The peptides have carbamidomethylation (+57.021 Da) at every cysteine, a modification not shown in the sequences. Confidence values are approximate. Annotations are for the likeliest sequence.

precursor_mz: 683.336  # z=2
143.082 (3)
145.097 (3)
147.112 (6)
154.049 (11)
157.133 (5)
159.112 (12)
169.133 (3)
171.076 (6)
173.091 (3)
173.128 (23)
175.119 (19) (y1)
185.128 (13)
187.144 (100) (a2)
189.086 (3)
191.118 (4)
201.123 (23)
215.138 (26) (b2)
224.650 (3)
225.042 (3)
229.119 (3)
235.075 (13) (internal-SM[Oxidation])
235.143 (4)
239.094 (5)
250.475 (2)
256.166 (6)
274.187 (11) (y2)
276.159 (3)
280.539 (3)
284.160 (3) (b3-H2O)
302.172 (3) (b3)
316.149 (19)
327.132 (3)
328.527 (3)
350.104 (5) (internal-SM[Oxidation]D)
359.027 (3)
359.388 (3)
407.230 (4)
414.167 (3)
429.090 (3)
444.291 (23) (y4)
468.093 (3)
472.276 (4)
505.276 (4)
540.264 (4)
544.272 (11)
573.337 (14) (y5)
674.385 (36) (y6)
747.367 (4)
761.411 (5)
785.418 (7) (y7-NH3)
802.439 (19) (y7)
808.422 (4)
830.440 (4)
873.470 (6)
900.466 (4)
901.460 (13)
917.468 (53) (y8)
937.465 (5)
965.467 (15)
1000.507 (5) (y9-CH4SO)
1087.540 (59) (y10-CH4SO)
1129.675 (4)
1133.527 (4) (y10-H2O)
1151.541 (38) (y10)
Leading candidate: TISM[Oxidation]DQTEGLVR
Certainty: 99%
PTMs: oxidation on M4
Molecular formula: C55H96N16O22S
Share of listed intensity explained: 61%
Bond coverage: 9 of 11
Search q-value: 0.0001
Protein: ATP synthase subunit beta (atpD, Q6MGM7)
Protein's organism: Bdellovibrio bacteriovorus
Measured neutral mass: 1364.657 Da
Order taken from the database: T1-I2, G9-L10
Apparently also in the isolation window: SLDIESSQVLM[Oxidation]K (2+), giving 147.112 is y1 | 201.123 is b2 | 316.149 is b3 | 407.230 is y3 | 808.422 is y7 | 937.465 is y8

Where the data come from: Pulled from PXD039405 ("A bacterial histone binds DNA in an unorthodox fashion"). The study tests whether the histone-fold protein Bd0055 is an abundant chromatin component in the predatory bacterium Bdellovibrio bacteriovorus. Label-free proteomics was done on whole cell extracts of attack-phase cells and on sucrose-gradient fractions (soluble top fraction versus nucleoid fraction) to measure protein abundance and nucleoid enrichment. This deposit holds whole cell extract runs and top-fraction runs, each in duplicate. Experimental condition: organism: Bdellovibrio bacteriovorus; material: cells; extract: whole cell extract; method: Q Exactive, HCD, 120 min gradient. Proteins were proteolysed with trypsin. Ions fragmented via HCD.